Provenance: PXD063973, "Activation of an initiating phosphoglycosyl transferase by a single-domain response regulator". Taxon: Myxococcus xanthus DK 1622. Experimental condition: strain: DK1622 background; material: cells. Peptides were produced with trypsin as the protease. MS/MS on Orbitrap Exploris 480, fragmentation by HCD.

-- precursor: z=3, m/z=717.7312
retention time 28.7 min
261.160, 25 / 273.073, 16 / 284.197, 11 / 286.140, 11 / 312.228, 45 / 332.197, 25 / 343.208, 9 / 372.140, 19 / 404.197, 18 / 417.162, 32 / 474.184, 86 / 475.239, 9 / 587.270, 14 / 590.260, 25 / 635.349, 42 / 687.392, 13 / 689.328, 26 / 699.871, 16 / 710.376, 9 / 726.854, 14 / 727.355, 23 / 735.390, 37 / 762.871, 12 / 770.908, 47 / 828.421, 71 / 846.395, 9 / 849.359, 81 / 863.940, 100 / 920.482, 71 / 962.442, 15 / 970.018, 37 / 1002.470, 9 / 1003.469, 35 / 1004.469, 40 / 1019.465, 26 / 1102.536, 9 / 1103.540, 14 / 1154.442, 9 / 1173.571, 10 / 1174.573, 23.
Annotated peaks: y6 (687.392), y12++ (635.349), y13++ (699.871), y14++ (735.390), y15++ (770.908), y16++ (828.421), y17++ (863.940), y18++ (920.482), y19++ (970.018), b3 (312.228), int VLA (284.197), int GID (286.140)
First choice: VLVLADAAEPVTGIDVEGARR (90%)
Mods: none | Precursor error: +1.0 ppm | Protein's organism: Myxococcus xanthus | Precursor neutral mass: 2150.172 Da